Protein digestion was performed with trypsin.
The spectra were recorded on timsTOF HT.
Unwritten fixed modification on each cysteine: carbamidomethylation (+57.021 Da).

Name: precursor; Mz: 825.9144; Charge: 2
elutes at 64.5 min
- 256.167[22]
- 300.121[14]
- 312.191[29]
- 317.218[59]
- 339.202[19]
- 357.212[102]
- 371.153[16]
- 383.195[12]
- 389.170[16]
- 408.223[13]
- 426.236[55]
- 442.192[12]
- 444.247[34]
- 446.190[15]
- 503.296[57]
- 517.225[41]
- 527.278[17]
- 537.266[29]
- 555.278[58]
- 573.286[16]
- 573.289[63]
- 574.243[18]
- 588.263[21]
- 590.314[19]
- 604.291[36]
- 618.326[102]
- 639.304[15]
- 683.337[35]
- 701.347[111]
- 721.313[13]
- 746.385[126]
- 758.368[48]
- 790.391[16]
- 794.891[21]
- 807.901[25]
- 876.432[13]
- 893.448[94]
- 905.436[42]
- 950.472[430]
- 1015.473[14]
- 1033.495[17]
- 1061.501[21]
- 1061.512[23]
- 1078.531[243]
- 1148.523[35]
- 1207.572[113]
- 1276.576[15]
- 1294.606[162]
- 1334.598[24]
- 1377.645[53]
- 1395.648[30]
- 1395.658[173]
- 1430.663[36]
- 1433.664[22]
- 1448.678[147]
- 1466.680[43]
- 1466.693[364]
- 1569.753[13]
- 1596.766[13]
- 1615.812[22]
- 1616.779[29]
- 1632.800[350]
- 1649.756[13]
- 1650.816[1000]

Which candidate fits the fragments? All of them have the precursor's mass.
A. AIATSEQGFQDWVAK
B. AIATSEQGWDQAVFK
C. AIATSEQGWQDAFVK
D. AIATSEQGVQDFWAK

Option A, AIATSEQGFQDWVAK. The matched b and y ions number 24 for A, 15 for B, 15 for C and 16 for D.

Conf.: 0.99
Peak assignments: [(317.22, "y3+"), (503.30, "y4+"), (618.33, "y5+"), (746.39, "y6+"), (893.45, "y7+"), (950.47, "y8+"), (1078.53, "y9+"), (1207.57, "y10+"), (604.29, "y10++"), (1294.61, "y11+"), (1395.66, "y12+"), (1466.69, "y13+"), (790.39, "y14++"), (256.17, "b3+"), (357.21, "b4+"), (444.25, "b5+"), (573.29, "b6+"), (701.35, "b7+"), (758.37, "b8+"), (905.44, "b9+"), (1033.50, "b10+"), (1148.52, "b11+"), (1334.60, "b12+"), (1433.66, "b13+"), (876.43, "y7-NH3+"), (1061.50, "y9-NH3+"), (1377.65, "y12-H2O+"), (1448.68, "y13-H2O+"), (339.20, "b4-H2O+"), (426.24, "b5-H2O+"), (555.28, "b6-H2O+"), (683.34, "b7-H2O+"), (1650.82, "p+"), (389.17, "internal-ATSE"), (446.19, "internal-TSEQ")]